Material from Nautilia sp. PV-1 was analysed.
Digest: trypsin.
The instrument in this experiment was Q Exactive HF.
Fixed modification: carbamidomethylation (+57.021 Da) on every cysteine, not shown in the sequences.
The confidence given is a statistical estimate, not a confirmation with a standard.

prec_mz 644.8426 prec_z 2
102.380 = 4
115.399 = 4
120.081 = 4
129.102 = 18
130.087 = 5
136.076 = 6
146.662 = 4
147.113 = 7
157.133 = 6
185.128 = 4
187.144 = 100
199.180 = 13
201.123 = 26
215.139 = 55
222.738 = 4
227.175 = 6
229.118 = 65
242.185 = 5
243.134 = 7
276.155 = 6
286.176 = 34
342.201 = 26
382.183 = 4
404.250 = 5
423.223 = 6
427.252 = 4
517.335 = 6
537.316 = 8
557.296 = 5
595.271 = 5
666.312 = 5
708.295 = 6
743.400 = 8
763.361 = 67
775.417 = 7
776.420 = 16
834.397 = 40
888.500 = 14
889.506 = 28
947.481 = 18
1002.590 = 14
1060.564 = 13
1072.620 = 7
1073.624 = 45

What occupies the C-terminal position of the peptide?
Lysine, K.

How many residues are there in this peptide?
Number of residues: 12.

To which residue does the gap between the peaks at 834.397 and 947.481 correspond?
It works out to 113.084, which fits leucine or isoleucine (L/I) (residue mass 113.084).

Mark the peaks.
y1 = 147.113, y2 = 276.155, y3 = 423.223, y5 = 595.271, y6 = 666.312, y7 = 763.361, y7^2 = 382.183, y8 = 834.397, y9 = 947.481, y10 = 1060.564, b2 = 229.118, b3 = 342.201, y1-H2O = 129.102, y1-NH3 = 130.087, a2 = 201.123, ELLA internal = 427.252, immonium F = 120.081

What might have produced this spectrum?
VELLAPAGDFEK
Probability: 99%

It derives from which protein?
Peptidase, U32 family (NAMH_1462, B9L666, Nautilia profundicola), residues 4 to 15.

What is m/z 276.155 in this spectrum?
For m/z 276.155, the assignment is y2: the last 2 residues (EK), charge 1+.

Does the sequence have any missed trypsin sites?
It has none.